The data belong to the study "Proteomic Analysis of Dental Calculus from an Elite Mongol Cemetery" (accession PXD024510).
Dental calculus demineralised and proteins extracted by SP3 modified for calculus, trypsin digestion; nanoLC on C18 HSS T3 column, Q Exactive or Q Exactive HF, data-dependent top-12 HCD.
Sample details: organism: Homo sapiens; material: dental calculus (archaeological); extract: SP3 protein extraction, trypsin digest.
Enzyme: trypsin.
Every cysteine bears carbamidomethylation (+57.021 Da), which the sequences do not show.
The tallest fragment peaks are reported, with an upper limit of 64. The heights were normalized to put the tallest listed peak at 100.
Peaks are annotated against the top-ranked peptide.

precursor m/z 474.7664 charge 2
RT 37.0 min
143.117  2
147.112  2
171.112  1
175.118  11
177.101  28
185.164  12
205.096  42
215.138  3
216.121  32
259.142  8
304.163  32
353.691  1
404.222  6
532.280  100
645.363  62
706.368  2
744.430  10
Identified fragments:
y1 175.118
y4 404.222
y6 532.280
y7 645.363
y8 744.430
b2 205.096
b3 304.163
a2 177.101
int(IG-CO) 143.117
int(IG) 171.112
Interpretation: GFVIGATAGR [good]
Mods: none; Chemical formula: C42H69N13O12; Calculated monoisotopic mass: 947.5189 Da; Order not fixed by the main ion series: G1-F2, G5-A6, T7-G9